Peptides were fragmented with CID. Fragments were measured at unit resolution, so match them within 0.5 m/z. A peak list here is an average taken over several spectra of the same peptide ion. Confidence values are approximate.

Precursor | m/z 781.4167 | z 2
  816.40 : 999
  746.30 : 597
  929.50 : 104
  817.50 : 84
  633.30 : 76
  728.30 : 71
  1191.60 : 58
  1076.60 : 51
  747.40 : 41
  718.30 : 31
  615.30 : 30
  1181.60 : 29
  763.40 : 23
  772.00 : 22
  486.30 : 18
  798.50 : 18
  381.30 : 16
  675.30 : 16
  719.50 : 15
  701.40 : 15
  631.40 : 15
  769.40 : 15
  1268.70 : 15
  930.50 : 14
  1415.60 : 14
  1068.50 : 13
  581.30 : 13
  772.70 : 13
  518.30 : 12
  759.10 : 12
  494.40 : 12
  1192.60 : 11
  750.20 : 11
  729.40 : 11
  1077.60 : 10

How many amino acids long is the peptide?
Peptide length = 14 residues.

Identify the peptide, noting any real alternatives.
AADIDFLPPQLSFK
Est. probability: 0.99

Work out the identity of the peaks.
816.40 y7 | 929.50 y8 | 1076.60 y9 | 1191.60 y10 | 633.30 b6 | 746.30 b7 | 1181.60 b11 | 615.30 b6-H2O | 728.30 b7-H2O | 718.30 a7 | 729.40 b7-H2O isotope | 747.40 b7 isotope | 817.50 y7 isotope | 930.50 y8 isotope | 1077.60 y9 isotope | 1192.60 y10 isotope